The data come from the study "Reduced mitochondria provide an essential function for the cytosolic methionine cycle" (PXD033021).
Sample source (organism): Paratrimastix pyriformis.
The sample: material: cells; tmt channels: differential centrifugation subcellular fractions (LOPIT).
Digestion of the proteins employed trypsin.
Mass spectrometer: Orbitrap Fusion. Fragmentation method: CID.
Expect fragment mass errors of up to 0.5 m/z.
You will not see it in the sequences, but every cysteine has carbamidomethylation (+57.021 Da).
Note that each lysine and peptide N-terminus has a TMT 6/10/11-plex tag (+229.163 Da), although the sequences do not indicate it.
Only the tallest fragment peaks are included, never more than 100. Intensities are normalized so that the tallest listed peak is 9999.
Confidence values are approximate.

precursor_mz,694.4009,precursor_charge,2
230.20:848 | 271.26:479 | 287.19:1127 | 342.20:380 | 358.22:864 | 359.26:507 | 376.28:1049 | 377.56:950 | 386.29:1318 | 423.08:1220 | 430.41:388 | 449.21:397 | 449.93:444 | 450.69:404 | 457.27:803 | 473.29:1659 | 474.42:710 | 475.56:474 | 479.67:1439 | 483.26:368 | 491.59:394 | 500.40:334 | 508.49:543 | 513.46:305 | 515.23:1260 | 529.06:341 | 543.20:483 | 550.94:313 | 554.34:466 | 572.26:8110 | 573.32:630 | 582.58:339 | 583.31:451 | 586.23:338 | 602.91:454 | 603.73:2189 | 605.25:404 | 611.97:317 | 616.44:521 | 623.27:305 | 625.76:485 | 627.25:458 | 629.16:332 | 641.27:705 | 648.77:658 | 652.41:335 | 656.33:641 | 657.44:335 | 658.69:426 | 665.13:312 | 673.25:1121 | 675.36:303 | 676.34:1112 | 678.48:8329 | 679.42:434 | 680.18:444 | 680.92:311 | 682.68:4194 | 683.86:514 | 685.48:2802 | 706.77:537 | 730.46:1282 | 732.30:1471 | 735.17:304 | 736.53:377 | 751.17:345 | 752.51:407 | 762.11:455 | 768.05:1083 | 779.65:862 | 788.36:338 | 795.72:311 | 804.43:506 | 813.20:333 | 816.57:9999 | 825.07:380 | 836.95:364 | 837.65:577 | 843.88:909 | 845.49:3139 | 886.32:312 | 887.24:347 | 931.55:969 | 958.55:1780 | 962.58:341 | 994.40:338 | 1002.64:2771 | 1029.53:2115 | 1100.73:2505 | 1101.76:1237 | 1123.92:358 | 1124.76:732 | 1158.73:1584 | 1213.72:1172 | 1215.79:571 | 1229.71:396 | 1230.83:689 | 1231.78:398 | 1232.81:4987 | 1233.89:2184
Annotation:
430.41 y4
816.57 y7 +CLL
931.55 y8 +D
1002.64 y9 +A
287.19 b1 +G
386.29 b2 +V
457.27 b3 +A
572.26 b4 +D
732.30 b5 +C
845.49 b6 +L
958.55 b7 +L
1029.53 b8 +A
1100.73 b9 +A
1213.72 b10 +L
271.26 y2-NH3
554.34 b4-H2O
358.22 a2
685.48 precursor-H2O^2+
573.32 b4 M+1
Peptide: GVADCLLAALR (99%)
Mods: only the fixed ones | Precursor mass error: +1.2 ppm | Matched intensity: 40% | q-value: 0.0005 | Measured neutral mass: 1386.787 Da